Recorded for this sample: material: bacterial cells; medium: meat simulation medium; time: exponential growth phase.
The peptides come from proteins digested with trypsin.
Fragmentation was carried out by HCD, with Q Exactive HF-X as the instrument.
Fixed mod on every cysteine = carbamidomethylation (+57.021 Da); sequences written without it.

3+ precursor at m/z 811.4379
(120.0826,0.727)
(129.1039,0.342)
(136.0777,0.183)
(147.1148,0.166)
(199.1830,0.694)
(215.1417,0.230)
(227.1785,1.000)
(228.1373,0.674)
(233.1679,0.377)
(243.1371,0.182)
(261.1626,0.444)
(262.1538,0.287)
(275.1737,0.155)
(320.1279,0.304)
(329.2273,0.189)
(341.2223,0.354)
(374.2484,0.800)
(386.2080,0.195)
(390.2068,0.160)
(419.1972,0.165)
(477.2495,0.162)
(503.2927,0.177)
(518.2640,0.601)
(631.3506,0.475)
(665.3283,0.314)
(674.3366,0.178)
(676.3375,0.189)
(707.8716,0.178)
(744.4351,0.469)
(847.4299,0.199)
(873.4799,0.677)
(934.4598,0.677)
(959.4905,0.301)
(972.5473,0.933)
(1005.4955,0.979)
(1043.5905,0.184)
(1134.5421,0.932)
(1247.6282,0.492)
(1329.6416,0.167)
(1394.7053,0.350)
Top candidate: GDFVKEPSVTEGTLVELIDQQK (99%)
Modifications: none
Monoisotopic mass: 2431.2482 Da
Explained intensity: 39%
Backbone bonds with an ion: 12 of 21
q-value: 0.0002
Taxon: Carnobacterium maltaromaticum
Measured neutral mass: 2431.292 Da
Order not shown by the fragments: G1-F3, K5-E6, P7-V9, T10-T13, D19-Q20
Fragment ions: 147.1148: y1, 275.1737: y2, 518.2640: y4, 631.3506: y5, 744.4351: y6, 873.4799: y7, 972.5473: y8, 320.1279: b3, 419.1972: b4, 676.3375: b6, 959.4905: b9, 674.3366: b13^2, 129.1039: y1-18, 386.2080: y3-17, 1329.6416: b13-18, 665.3283: b13-18^2, 120.0826: imm F
Looks chimeric with: ILFLEASDEELVSR, charge 2, m/z 810.94; its peaks: 227.1785: b2, 262.1538: y2, 374.2484: b3, 847.4299: y7, 934.4598: y8, 1005.4955: y9, 1134.5421: y10, 1247.6282: y11, 1394.7053: y12